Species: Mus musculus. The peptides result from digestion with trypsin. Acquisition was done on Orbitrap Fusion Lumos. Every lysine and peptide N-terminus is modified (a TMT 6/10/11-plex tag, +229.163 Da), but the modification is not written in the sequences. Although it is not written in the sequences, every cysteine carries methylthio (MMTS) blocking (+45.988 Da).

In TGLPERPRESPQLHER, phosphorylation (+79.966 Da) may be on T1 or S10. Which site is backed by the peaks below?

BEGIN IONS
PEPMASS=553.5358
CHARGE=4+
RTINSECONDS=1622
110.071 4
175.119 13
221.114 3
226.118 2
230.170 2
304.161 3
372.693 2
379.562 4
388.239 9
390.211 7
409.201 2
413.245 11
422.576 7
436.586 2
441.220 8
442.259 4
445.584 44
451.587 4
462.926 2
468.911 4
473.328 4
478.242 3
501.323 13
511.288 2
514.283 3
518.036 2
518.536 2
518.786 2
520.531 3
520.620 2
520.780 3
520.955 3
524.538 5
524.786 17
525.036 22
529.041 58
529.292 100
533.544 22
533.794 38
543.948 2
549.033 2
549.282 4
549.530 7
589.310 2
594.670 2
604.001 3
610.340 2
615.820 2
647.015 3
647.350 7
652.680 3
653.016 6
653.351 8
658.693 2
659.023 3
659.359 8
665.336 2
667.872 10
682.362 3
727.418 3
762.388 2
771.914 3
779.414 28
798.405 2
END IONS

S10 fits b(2) at 388.239, b(9)³⁺ at 422.576 and b(3) at 501.323; the alternative, T1, fails to. The modified site is S10, giving TGLPERPRES(ph)PQLHER.

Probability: 99%
Fragment ions:
  175.119 y(1)
  304.161 y(2)
  441.220 y(3)
  221.114 y(3)²⁺
  682.362 y(5)
  779.414 y(6)
  390.211 y(6)²⁺
  388.239 b(2)
  501.323 b(3)
  727.418 b(5)
  442.259 b(6)²⁺
  379.562 b(8)³⁺
  422.576 b(9)³⁺
  478.242 b(10)³⁺
  665.336 y(5)-NH3
  762.388 y(6)-NH3
  615.820 y(10)-H3PO4²⁺
  667.872 b(10)-H3PO4²⁺
  473.328 a(3)
  529.041 prec-H3PO4⁴⁺
  549.033 prec-H2O⁴⁺
  549.282 prec-NH3⁴⁺
  110.071 immonium H
  230.170 whole tag
  529.292 prec-H3PO4⁴⁺ iso1
  549.530 prec-NH3⁴⁺ iso1